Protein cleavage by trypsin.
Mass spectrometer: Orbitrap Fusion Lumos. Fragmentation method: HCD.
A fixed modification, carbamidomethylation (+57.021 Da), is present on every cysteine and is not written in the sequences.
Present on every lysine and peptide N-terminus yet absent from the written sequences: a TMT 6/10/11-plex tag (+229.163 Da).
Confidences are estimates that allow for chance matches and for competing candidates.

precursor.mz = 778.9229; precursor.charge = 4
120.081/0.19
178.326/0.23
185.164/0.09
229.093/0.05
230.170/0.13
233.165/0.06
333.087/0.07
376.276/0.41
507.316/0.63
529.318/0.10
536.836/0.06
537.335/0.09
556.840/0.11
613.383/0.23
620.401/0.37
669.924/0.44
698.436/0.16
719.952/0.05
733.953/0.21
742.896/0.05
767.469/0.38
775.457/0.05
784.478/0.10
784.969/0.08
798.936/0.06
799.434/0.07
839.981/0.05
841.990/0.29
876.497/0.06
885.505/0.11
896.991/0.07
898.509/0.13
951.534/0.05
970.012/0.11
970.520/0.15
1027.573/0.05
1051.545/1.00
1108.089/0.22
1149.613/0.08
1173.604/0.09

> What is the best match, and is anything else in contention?
GLEPEKIIGATDSCGDLMFLMK [0.99]

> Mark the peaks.
376.276 [y1]; 507.316 [y2]; 620.401 [y3]; 767.469 [y4]; 898.509 [y5]; 529.318 [b3]; 556.840 [b6++]; 613.383 [b7++]; 669.924 [b8++]; 698.436 [b9++]; 733.953 [b10++]; 784.478 [b11++]; 841.990 [b12++]; 885.505 [b13++]; 1051.545 [b16++]; 1108.089 [b17++]; 1173.604 [b18++]; 876.497 [b13-H2O++]; 333.087 [int CGD]; 120.081 [Imm-F]; 230.170 [intact tag]

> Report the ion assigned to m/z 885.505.
The ion at m/z 885.505 is b13++, corresponding to the first 13 residues (GLEPEKIIGATDS), charge 2+.

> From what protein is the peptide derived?
Chromobox protein homolog 5 (CBX5, P45973), residues 120 to 141.

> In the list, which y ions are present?
y1, y2, y3, y4 and y5.

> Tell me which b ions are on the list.
b3, b6, b7, b8, b9, b10, b11, b12, b13, b16, b17 and b18.